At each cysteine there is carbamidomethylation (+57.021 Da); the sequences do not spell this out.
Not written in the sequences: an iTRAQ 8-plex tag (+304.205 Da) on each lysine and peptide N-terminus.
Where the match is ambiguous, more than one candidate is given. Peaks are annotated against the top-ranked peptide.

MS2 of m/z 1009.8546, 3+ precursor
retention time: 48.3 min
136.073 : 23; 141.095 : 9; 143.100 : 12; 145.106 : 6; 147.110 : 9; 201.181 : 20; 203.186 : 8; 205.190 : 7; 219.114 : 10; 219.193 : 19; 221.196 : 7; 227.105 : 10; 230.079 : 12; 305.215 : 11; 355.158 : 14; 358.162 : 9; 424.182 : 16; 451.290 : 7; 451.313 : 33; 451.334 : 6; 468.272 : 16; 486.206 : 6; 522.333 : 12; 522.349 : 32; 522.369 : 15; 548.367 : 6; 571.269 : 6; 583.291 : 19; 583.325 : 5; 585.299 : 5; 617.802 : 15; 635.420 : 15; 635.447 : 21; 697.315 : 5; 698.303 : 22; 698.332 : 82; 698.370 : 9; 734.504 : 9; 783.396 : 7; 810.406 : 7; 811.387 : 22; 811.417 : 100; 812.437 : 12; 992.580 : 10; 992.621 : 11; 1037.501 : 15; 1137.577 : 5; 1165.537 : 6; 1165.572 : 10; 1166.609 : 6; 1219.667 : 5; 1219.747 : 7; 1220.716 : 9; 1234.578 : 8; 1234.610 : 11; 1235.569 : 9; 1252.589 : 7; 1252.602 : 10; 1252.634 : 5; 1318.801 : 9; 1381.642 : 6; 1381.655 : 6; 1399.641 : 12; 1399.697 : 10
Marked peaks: 451.313 y1, 522.349 y2, 635.447 y3, 734.504 y4, 992.580 y6, 1318.801 y10, 468.272 b1, 583.291 b2, 698.332 b3, 811.417 b4, 1037.501 b6, 1165.572 b7, 1252.602 b8, 1399.641 b9, 1234.578 b8-18, 1235.569 b8-17, 1381.655 b9-18, 355.158 PEQ internal, 136.073 imm. Y
Peptide call: YDDLPEQSFYM[+15.9949]VGGIEEVIAK
Chance of being right: 99%
Modifications: oxidation on M11; Elemental formula: C123[13C]14H211N29[15N]2O43S; Monoisotopic mass: 3026.5408 Da; Precursor error: +0.4 ppm; Share of listed intensity explained: 50%; Bond coverage: 14 of 20; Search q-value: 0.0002; Precursor neutral mass: 3026.542 Da; Residues whose order the peaks leave open: P5-E6, Y10-M11, V12-I15

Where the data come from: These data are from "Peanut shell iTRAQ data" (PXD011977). The analysed material came from Arachis hypogaea. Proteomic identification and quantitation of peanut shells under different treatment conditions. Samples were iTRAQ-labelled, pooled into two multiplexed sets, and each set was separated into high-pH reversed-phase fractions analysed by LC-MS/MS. Sample conditions: run type: fraction series; material: shell; extract: high-pH reversed-phase peptide fraction; itraq channels: mixed treatment conditions. Proteins were proteolysed with trypsin. Instrument of acquisition: TripleTOF 5600.